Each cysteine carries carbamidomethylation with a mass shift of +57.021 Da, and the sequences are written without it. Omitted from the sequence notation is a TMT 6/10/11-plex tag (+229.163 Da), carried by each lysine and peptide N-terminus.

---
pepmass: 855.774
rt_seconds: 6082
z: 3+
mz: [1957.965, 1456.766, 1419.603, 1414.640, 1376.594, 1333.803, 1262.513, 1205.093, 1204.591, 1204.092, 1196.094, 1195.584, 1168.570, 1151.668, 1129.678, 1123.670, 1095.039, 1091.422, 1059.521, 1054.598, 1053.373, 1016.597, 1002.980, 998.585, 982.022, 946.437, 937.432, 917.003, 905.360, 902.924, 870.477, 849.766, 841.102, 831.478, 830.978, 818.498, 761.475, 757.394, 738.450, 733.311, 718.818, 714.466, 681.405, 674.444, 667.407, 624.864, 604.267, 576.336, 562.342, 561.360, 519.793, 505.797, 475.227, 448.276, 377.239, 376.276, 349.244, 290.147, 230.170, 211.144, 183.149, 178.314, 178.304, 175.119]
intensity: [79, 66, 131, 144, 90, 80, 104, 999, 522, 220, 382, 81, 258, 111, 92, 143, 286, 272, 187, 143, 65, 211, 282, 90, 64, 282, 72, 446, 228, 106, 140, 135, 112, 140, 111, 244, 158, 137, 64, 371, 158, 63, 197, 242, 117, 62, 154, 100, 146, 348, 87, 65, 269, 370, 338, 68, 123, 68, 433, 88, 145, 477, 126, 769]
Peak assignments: 175.119 (y1 +R), 290.147 (y2 +D), 475.227 (y4 +AN), 604.267 (y5 +E), 733.311 (y6 +E), 905.360 (y8 +GD), 718.818 (y13^2), 902.924 (y17^2), 946.437 (y18^2 +S), 1002.980 (y19^2 +L), 1059.521 (y20^2 +I), 1095.039 (y21^2 +A), 377.239 (b1 +F), 448.276 (b2 +A), 561.360 (b3 +I), 674.444 (b4 +L), 761.475 (b5 +S), 818.498 (b6 +G), 1016.597 (b8 +PT), 1129.678 (b9 +I), 1419.603 (y13-17), 937.432 (y18-18^2), 998.585 (b8-18), 349.244 (a1), 849.766 (p-18^3), 183.149 (int. IP-28), 211.144 (int. IP), 230.170 (cleaved tag)
ID: FAILSGPTIPIIGEGDEEANDR, carrying a sodium ion in place of a proton (+21.982 Da) at an undetermined site, high
Precursor neutral mass: 2564.300 Da

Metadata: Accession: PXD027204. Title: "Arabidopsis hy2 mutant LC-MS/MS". The sample is from Arabidopsis thaliana. Conditions of this sample: strain: Col-4; material: seedlings; genotype: wild type; medium: half-strength Murashige and Skoog, 1% sucrose, agar; fraction: 5. enzyme=trypsin. The mass spectrometer used was Orbitrap Fusion Lumos, with HCD as the fragmentation method.